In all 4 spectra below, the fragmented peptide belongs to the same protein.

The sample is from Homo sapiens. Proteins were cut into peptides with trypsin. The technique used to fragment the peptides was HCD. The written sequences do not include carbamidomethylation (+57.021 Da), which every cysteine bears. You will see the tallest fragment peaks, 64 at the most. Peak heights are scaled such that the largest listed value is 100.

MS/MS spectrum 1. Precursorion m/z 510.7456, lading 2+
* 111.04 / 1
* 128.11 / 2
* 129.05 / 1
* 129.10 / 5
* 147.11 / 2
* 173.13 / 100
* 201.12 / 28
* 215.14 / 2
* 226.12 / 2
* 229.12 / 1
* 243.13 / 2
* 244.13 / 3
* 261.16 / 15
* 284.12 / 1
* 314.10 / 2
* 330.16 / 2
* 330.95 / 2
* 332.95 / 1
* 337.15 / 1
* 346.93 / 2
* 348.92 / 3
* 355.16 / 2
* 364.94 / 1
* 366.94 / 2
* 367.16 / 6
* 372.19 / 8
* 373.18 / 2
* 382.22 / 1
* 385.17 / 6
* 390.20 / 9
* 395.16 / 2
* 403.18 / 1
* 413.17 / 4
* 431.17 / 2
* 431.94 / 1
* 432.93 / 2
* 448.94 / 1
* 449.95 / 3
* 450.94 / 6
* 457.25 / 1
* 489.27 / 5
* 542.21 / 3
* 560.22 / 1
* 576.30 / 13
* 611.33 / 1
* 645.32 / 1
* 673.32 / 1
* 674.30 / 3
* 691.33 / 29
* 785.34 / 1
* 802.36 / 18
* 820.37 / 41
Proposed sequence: SLEN[+0.9840]SVENK
Assignment confidence: 0.99
Fragment assignments: 147.11: y1 | 261.16: y2 | 390.20: y3 | 489.27: y4 | 576.30: y5 | 691.33: y6 | 820.37: y7 | 201.12: b2 | 330.16: b3 | 129.10: y1-H2O | 244.13: y2-NH3 | 372.19: y3-H2O | 673.32: y6-H2O | 674.30: y6-NH3 | 802.36: y7-H2O | 173.13: a2 | 215.14: internal LE-CO | 229.12: internal VE | 243.13: internal LE | 431.17: internal EN[+0.9840]SV

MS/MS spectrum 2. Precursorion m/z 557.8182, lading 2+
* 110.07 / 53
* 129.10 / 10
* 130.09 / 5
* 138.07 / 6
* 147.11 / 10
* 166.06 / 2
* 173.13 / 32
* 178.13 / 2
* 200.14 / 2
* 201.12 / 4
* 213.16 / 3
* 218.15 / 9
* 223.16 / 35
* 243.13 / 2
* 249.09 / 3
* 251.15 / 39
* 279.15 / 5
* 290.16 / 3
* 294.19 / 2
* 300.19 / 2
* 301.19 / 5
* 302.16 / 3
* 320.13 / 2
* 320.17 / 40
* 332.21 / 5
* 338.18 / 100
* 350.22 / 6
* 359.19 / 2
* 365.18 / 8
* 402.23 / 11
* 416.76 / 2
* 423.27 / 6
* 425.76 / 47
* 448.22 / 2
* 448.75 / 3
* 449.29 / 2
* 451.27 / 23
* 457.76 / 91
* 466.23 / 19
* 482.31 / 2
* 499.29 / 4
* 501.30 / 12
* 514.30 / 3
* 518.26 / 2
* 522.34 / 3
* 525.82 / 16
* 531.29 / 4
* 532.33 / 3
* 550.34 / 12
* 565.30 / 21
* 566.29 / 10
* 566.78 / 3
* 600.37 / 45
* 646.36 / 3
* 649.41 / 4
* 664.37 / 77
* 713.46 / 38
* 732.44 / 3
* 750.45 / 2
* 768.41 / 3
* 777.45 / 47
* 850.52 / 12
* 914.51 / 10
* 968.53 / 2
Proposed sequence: SIHIVVTM[+15.9949]AK
Assignment confidence: 0.99
Fragment assignments: 147.11: y1 | 218.15: y2 | 365.18: y3 | 466.23: y4 | 565.30: y5 | 664.37: y6 | 777.45: y7 | 914.51: y8 | 457.76: y8(2+) | 514.30: y9(2+) | 201.12: b2 | 338.18: b3 | 451.27: b4 | 550.34: b5 | 649.41: b6 | 750.45: b7 | 968.53: b9 | 129.10: y1-H2O | 130.09: y1-NH3 | 200.14: y2-H2O | 301.19: y3-CH4SO | 402.23: y4-CH4SO | 448.22: y4-H2O | 501.30: y5-CH4SO | 600.37: y6-CH4SO | 646.36: y6-H2O | 713.46: y7-CH4SO | 850.52: y8-CH4SO | 425.76: y8-CH4SO(2+) | 448.75: y8-H2O(2+) | 482.31: y9-CH4SO(2+) | 320.17: b3-H2O | 532.33: b5-H2O | 732.44: b7-H2O | 173.13: a2 | 423.27: a4 | 522.34: a5 | 525.82: p-CH4SO(2+) | 213.16: internal IV | 223.16: internal IH-CO | 249.09: internal TM[+15.9949] | 251.15: internal IH | 300.19: internal VVT | 320.13: internal TM[+15.9949]A | 350.22: internal HIV | 449.29: internal HIVV | 110.07: immonium H

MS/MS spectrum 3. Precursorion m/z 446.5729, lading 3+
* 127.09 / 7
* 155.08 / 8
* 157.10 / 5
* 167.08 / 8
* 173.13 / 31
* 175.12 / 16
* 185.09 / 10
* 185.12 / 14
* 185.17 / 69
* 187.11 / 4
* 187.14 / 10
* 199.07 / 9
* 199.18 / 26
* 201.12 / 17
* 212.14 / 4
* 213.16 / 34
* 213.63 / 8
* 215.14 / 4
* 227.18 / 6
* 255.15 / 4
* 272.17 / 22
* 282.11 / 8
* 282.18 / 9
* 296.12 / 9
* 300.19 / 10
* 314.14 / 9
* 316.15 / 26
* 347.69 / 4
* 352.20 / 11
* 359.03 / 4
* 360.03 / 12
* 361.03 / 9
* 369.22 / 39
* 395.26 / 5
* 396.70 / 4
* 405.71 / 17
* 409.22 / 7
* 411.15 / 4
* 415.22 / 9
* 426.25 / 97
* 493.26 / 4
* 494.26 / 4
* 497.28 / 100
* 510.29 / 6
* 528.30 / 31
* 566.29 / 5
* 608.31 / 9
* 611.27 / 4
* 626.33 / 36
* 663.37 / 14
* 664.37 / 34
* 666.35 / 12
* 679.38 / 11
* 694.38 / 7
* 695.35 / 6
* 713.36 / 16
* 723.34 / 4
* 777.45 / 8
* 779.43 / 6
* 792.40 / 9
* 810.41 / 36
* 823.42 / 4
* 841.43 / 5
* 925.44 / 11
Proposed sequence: IVSLDPSEAGPPR
Assignment confidence: 0.99
Fragment assignments: 175.12: y1 | 272.17: y2 | 369.22: y3 | 185.12: y3(2+) | 426.25: y4 | 213.63: y4(2+) | 497.28: y5 | 626.33: y6 | 713.36: y7 | 810.41: y8 | 405.71: y8(2+) | 925.44: y9 | 213.16: b2 | 300.19: b3 | 528.30: b5 | 841.43: b8 | 255.15: y2-NH3 | 352.20: y3-NH3 | 409.22: y4-NH3 | 608.31: y6-H2O | 695.35: y7-H2O | 792.40: y8-H2O | 396.70: y8-H2O(2+) | 282.18: b3-H2O | 395.26: b4-H2O | 510.29: b5-H2O | 694.38: b7-H2O | 823.42: b8-H2O | 185.17: a2 | 127.09: internal GP-CO | 155.08: internal GP | 157.10: internal PS-CO | 167.08: internal PS-H2O | 173.13: internal SL-CO | 185.09: internal PS | 187.11: internal VS | 201.12: internal SL | 296.12: internal PSE-H2O | 314.14: internal PSE | 316.15: internal SLD | 415.22: internal VSLD

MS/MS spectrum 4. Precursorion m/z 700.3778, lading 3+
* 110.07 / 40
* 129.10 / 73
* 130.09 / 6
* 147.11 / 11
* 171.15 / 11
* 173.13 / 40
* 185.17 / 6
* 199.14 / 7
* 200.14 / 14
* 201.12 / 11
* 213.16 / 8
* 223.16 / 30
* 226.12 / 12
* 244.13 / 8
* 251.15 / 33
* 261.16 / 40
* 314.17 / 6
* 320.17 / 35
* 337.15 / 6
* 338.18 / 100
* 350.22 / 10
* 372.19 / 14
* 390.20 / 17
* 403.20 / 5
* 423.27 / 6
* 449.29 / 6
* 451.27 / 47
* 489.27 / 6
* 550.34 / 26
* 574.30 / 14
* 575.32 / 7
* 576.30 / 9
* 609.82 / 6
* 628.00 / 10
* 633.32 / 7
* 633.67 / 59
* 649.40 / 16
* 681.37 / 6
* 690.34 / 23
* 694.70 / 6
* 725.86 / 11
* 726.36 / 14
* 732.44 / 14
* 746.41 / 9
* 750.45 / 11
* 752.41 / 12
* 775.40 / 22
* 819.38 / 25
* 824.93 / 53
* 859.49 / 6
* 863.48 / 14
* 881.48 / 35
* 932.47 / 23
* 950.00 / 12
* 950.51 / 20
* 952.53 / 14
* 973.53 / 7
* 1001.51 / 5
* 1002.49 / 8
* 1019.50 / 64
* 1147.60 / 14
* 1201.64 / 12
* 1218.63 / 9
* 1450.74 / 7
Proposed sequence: SIHIVVTMAKSLENSVENK
Assignment confidence: 0.99
Fragment assignments: 147.11: y1 | 261.16: y2 | 390.20: y3 | 489.27: y4 | 576.30: y5 | 690.34: y6 | 819.38: y7 | 932.47: y8 | 1019.50: y9 | 1147.60: y10 | 574.30: y10(2+) | 1218.63: y11 | 609.82: y11(2+) | 725.86: y13(2+) | 775.40: y14(2+) | 824.93: y15(2+) | 950.00: y17(2+) | 633.67: y17(3+) | 201.12: b2 | 338.18: b3 | 451.27: b4 | 550.34: b5 | 649.40: b6 | 750.45: b7 | 952.53: b9 | 129.10: y1-H2O | 130.09: y1-NH3 | 244.13: y2-NH3 | 372.19: y3-H2O | 320.17: b3-H2O | 732.44: b7-H2O | 863.48: b8-H2O | 575.32: b11-H2O(2+) | 173.13: a2 | 423.27: a4 | 694.70: p-NH3(3+) | 171.15: internal VV-CO | 185.17: internal IV-CO | 199.14: internal VV | 200.14: internal AK | 213.16: internal IV | 223.16: internal IH-CO | 251.15: internal IH | 350.22: internal HIV | 403.20: internal VTMA | 449.29: internal HIVV | 110.07: immonium H | 726.36: y13(2+) iso1 | 950.51: y17(2+) iso1

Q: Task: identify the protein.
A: Signaling lymphocytic activation molecule (SLAMF1, Q13291).

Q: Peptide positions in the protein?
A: SIHIVVTMAK (59-68), SIHIVVTMAKSLENSVENK (59-77), SLENSVENK (69-77), IVSLDPSEAGPPR (78-90).

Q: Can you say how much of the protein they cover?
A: They account for 32 of the protein's 335 residues (10%).